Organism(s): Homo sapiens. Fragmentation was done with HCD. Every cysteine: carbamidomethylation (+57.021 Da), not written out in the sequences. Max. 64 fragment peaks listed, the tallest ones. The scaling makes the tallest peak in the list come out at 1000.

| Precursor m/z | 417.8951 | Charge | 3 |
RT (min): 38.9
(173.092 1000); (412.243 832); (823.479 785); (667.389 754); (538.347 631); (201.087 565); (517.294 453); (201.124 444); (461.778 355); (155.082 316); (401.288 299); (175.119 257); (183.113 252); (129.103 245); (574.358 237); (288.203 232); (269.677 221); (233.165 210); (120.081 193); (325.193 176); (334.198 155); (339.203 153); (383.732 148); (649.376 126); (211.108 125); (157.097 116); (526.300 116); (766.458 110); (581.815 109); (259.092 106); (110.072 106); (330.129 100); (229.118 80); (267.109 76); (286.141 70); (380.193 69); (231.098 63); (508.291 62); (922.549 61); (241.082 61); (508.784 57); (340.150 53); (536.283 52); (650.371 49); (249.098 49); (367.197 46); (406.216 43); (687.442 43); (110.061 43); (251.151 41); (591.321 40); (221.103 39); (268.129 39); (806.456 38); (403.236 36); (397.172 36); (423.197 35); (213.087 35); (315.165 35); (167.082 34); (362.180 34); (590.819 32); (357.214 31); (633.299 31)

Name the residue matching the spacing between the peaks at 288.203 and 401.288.
Delta = 113.085; match: leucine or isoleucine (L/I) (residue mass 113.084).

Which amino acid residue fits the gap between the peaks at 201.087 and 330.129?
The step is 129.042; glutamate (E) has residue mass 129.043 and matches it.

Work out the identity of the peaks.
110.072 -> immonium H, 129.103 -> internal VG-CO, 157.097 -> internal VG, 173.092 -> a2, 175.119 -> y1, 201.087 -> b2, 201.124 -> internal EV-CO, 211.108 -> internal EV-H2O, 229.118 -> internal EV, 231.098 -> internal EE-CO, 241.082 -> internal EE-H2O, 249.098 -> internal EH-H2O, 251.151 -> internal HL, 259.092 -> internal EE, 267.109 -> internal EH, 268.129 -> internal EVG-H2O, 269.677 -> y4 2+, 286.141 -> internal EVG, 288.203 -> y2, 325.193 -> y5-H2O 2+, 330.129 -> b3, 334.198 -> y5 2+, 362.180 -> internal EHL-H2O, 380.193 -> internal EHL, 383.732 -> y6 2+, 401.288 -> y3, 403.236 -> y7-H2O 2+, 412.243 -> y7 2+, 423.197 -> internal GVEH, 461.778 -> y8 2+, 517.294 -> y9-H2O 2+, 526.300 -> y9 2+, 538.347 -> y4, 581.815 -> y10-H2O 2+, 590.819 -> y10 2+, 591.321 -> y10 2+ 13C, 649.376 -> y5-H2O, 667.389 -> y5, 766.458 -> y6, 806.456 -> y7-NH3, 823.479 -> y7, 922.549 -> y8

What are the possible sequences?
1) AEEVGVEHLLR (99%)

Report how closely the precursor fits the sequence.
The m/z calculates to 417.8946, so the error is +1.3 ppm.

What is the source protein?
26S proteasome non-ATPase regulatory subunit 7 (PSMD7, P51665), residues 167 to 177.

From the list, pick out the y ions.
y1, y2, y3, y4, y5, y6, y7, y8, y9 and y10.